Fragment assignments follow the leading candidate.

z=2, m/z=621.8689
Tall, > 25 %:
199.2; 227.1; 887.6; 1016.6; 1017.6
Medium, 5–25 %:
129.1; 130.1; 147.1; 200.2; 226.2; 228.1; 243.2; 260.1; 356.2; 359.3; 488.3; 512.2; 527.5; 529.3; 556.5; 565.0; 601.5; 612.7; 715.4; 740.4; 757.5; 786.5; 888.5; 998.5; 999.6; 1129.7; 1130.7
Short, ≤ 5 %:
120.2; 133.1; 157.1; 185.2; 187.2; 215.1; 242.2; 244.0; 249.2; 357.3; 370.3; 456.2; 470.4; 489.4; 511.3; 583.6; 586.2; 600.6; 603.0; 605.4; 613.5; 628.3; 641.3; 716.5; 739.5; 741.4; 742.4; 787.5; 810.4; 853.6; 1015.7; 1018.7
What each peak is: y1 = 147.1; y2 = 260.1; y3 = 359.3; y4 = 488.3; y5 = 601.5; y6 = 715.4; y7 = 786.5; y8 = 887.6; y9 = 1016.6; y10 = 1129.7; b2 = 227.1; b3 = 356.2; y1-H2O = 129.1; y2-H2O = 242.2; y2-NH3 = 243.2; y4-H2O = 470.4; y9-H2O = 998.5; y9-NH3 = 999.6; a2 = 199.2; precursor-H2O^2 = 612.7; y4+i = 489.4; y6+i = 716.5; y7+i = 787.5; y8+i = 888.5; y9+i = 1017.6; y10+i = 1130.7
Interpretation: IIETANLEVIK - almost certain, 99%
Monoisotopic mass: 1241.7231 Da | Intensity explained: 73% | Backbone bonds with an ion: 10 of 10 | Species: Ruminiclostridium cellulolyticum | Precursor neutral mass: 1241.723 Da | Order taken from the database: none

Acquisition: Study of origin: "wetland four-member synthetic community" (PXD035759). Experimental condition: organism: Ruminiclostridium cellulolyticum + Desulfovibrio vulgaris + Methanospirillum hungatei + Methanosaeta concilii; strain: H10 + Hildenborough + JF-1 + GP6; material: cells (quad-culture cell pellet); medium: modified VM medium with 10 g/L cellulose. Proteins were subjected to digestion with trypsin. Mass spectrometer LTQ Orbitrap Elite, fragmentation HCD. Fragment tolerance: 0.5 m/z.